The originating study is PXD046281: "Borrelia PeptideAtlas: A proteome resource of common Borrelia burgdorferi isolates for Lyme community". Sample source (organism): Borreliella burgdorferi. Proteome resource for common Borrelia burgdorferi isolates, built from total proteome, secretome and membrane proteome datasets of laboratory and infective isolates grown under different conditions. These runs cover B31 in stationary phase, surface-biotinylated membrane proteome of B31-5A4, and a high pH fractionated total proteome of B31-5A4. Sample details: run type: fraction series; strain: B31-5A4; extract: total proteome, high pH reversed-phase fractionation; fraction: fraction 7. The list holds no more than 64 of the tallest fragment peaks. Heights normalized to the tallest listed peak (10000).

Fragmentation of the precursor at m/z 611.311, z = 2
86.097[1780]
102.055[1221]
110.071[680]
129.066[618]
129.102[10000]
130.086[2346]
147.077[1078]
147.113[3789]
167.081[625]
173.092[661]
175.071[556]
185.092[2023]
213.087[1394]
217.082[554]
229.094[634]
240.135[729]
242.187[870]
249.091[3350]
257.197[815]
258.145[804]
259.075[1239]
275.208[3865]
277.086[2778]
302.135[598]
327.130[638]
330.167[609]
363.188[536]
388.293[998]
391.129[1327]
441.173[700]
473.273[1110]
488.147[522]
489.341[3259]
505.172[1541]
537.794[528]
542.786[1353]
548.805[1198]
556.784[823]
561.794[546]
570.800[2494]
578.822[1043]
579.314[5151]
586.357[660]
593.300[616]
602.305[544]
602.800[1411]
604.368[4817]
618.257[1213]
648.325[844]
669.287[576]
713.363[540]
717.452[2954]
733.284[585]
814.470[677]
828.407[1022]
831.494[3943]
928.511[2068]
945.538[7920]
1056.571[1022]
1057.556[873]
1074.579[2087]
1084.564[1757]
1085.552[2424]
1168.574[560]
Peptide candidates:
- M(ox)ENNIDTLKK	firm
Formula: C50H88N14O19S
Share of listed intensity explained: 77%
Bond coverage: 9 of 9
Measured neutral mass: 1220.607 Da
Order taken from the database: none
Assigned peaks: imm. L/I = 86.097 | imm. E = 102.055 | y1-H2O = 129.102 | y1-NH3 = 130.086 | y1 = 147.113 | b2-CH4SO = 213.087 | internal DT = 217.082 | internal NN = 229.094 | internal LK = 242.187 | a2 = 249.091 | y2-H2O = 257.197 | b2-H2O = 259.075 | y2 = 275.208 | b2 = 277.086 | b3-CH4SO = 327.130 | internal IDT = 330.167 | y3 = 388.293 | b3 = 391.129 | b4-CH4SO = 441.173 | y8 2+ = 473.273 | b4-NH3 = 488.147 | y4 = 489.341 | b4 = 505.172 | y9 2+ = 537.794 | parent-CH4SO 2+ = 579.314 | y5-H2O = 586.357 | parent-H2O 2+ = 602.305 | parent-NH3 2+ = 602.800 | y5 = 604.368 | b5 = 618.257 | b6-CH4SO = 669.287 | y6 = 717.452 | b6 = 733.284 | y7-NH3 = 814.470 | y7 = 831.494 | y8-NH3 = 928.511 | y8 = 945.538 | y9-H2O = 1056.571 | y9-NH3 = 1057.556 | y9 = 1074.579